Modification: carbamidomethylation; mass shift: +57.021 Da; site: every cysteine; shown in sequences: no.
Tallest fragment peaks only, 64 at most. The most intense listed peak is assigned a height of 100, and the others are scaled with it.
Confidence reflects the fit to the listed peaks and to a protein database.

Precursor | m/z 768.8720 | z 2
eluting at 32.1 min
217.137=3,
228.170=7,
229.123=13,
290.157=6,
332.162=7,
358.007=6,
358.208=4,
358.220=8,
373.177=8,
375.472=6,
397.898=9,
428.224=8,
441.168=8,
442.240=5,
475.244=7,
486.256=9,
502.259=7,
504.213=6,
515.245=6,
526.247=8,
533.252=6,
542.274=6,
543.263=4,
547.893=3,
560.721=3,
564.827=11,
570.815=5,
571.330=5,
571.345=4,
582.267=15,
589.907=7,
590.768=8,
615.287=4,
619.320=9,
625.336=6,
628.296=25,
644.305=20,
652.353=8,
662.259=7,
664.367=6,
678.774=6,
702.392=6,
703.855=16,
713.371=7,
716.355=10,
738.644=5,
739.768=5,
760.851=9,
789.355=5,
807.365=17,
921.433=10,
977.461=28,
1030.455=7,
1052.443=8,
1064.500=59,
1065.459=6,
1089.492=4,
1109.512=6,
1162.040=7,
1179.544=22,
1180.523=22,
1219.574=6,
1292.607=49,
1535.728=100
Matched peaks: 217.137 = a2, 358.220 = b3, 428.224 = y4, 542.274 = b5-H2O, 543.263 = y5, 644.305 = y6, 789.355 = y7-H2O, 807.365 = y7, 977.461 = y9, 1064.500 = y10, 1109.512 = b10, 1179.544 = y11, 1292.607 = y12
ID: MLLDSGLYTDHSGK
Probability: 99%
Molecular formula: C66H105N17O23S
Precursor mass error: +0.3 ppm
Matched intensity: 32%
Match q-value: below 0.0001
Source protein: TIGR02594 family protein (CCNA_03348, A0A0H3CBC8)
Residues: 115-128
Organism: Caulobacter vibrioides
Precursor neutral mass: 1535.729 Da
Residues whose order the peaks leave open: M1-L2, G6-L7, H11-K14

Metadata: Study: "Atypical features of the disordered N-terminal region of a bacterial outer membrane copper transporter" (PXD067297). Sample origin: Caulobacter vibrioides NA1000. Sample details: strain: NA1000; medium: PYE. The proteins underwent trypsin digestion. Analysis was carried out on timsTOF Pro.